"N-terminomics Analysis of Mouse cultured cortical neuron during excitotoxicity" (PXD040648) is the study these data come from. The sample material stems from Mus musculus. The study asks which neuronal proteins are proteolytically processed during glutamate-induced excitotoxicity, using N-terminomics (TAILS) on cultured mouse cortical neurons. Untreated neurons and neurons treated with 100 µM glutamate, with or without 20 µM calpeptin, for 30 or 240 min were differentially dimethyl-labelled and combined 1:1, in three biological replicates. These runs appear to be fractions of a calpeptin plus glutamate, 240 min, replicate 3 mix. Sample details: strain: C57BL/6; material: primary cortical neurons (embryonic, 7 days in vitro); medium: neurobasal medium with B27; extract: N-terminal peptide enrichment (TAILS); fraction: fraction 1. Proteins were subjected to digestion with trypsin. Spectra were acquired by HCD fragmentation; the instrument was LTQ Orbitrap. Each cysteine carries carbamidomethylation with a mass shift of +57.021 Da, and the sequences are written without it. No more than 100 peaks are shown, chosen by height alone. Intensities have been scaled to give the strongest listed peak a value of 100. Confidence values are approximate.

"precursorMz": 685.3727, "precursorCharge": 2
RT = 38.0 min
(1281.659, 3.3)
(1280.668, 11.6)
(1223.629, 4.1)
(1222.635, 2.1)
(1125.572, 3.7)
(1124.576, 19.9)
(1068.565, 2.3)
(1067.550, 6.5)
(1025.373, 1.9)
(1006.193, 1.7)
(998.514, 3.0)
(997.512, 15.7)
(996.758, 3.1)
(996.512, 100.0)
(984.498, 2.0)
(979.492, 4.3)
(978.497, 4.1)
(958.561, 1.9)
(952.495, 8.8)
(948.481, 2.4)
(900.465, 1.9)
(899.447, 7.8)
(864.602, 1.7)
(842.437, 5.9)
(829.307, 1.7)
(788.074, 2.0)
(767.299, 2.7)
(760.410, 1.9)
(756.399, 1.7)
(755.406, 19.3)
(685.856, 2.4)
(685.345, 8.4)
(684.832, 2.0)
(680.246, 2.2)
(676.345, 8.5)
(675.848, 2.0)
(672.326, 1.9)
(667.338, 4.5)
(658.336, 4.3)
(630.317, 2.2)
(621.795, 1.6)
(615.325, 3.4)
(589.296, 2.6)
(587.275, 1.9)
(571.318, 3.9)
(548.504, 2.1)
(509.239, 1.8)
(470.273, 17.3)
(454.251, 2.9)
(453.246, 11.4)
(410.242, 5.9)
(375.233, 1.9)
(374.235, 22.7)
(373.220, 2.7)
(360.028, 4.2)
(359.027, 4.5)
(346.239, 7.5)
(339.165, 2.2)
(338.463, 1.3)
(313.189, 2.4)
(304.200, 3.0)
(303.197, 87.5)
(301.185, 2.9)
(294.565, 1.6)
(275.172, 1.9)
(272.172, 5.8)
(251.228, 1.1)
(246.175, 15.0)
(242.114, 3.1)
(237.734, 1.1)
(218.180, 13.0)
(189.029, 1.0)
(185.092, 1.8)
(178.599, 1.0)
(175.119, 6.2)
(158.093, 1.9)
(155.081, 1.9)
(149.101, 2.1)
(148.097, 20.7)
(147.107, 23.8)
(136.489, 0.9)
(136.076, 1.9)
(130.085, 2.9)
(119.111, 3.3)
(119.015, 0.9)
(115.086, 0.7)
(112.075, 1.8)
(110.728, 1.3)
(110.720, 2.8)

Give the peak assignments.
175.119 is y1 +R; 373.220 is y3 +PT; 470.273 is y4 +P; 571.318 is y5 +T; 755.406 is y7 +PS; 842.437 is y8 +S; 996.512 is y10 +PG; 1067.550 is y11 +A; 1124.576 is y12 +G; 1223.629 is y13 +V; 1280.668 is y14 +G; 147.107 is b2 +(+32.06)-GG; 246.175 is b3 +V; 303.197 is b4 +G; 374.235 is b5 +A; 900.465 is b11; 158.093 is y1-NH3; 453.246 is y4-NH3; 978.497 is y10-H2O; 979.492 is y10-NH3; 119.111 is a2; 218.180 is a3; 346.239 is a5; 155.081 is int(PG); 185.092 is int(SP); 242.114 is int(PGS); 339.165 is int(PGSP); 304.200 is b4 isotope; 454.251 is y4-NH3 isotope; 997.512 is y10 isotope; 998.514 is y10 2nd isotope; 1125.572 is y12 isotope

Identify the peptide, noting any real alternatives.
1. (+32.06)-GGVGAPGSPSTPPTR | strong, 90%

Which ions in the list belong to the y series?
y1, y3, y4, y5, y7, y8, y10, y11, y12, y13 and y14.

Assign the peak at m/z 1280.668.
m/z 1280.668 represents y14, namely the last 14 residues (GVGAPGSPSTPPTR), charge 1+.

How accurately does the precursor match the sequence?
The calculated value is m/z 685.3722, and the resulting error is +0.7 ppm.